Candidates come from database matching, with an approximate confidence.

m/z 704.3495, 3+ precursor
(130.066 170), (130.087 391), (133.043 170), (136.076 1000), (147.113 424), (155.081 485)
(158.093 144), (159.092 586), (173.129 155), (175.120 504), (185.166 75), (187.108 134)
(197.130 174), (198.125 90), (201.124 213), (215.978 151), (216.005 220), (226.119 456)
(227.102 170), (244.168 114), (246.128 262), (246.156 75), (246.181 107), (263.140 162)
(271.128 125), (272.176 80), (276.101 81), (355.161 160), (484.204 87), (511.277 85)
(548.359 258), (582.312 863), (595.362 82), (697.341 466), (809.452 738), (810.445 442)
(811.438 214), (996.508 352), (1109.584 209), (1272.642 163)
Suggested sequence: GPPQEESLYLWIDAHQAR via the M+1 peak (prob. 85%)
Modified residues: none
Calculated mass: 2109.0280 Da
Cleavages seen: 9 of 17
Precursor neutral mass: 2110.027 Da (M+1 peak)
Order not fixed by the main ion series: G1-P2, P3-L8, W11-I12, H15-Q16
Fragment assignments: Y immonium (136.076); b2 (155.081); y1-NH3 (158.093); W immonium (159.092); int SL-CO (173.129); y1 (175.120); int PQ-CO (198.125); int SL (201.124); int PQ (226.119); y2 (246.156); int PQE (355.161); int PQEE (484.204); y4 (511.277); y5 (582.312); y6 (697.341); y8 (996.508); y9 (1109.584); y10 (1272.642)

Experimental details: Sample source (organism): Homo sapiens. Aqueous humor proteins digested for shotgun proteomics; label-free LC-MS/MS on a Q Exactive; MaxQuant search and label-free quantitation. Sample conditions: material: aqueous humor; method: label-free shotgun LC-MS/MS, Q Exactive. Fragmentation method: HCD.